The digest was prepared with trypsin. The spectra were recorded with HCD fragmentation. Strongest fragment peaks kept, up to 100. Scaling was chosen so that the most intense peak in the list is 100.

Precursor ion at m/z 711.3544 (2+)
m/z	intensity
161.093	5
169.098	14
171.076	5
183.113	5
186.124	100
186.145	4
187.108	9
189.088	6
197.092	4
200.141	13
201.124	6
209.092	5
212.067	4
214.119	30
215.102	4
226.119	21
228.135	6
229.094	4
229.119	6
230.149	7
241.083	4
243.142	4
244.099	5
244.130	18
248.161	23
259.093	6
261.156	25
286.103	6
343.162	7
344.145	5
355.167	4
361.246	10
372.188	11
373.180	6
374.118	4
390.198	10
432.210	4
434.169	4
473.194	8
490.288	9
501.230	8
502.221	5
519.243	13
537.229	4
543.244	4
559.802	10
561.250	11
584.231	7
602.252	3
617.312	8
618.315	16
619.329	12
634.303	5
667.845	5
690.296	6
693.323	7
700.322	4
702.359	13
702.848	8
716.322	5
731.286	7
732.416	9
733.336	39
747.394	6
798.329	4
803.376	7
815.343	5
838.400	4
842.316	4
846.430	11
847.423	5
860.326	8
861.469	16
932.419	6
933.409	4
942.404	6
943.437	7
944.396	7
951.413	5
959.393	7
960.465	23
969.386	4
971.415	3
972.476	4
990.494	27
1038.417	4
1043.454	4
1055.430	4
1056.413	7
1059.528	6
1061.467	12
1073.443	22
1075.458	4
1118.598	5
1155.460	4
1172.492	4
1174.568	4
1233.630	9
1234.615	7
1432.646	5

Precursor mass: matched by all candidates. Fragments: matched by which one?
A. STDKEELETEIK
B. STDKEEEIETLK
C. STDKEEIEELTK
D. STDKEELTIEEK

STDKEEIEELTK, candidate C.

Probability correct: 0.99
Marked peaks: 161.093 [a2], 171.076 [b2-H2O], 189.088 [b2], 230.149 [y2-H2O], 248.161 [y2], 286.103 [b3-H2O], 361.246 [y3], 432.210 [b4], 490.288 [y4], 543.244 [b5-H2O], 559.802 [y9++], 561.250 [b5], 617.312 [y10++], 619.329 [y5], 667.845 [y11++], 690.296 [b6], 702.359 [precursor-H2O++], 702.848 [precursor-NH3++], 732.416 [y6], 803.376 [b7], 861.469 [y7], 932.419 [b8], 972.476 [y8-H2O], 990.494 [y8], 1043.454 [b9-H2O], 1061.467 [b9], 1118.598 [y9], 1174.568 [b10], 1233.630 [y10]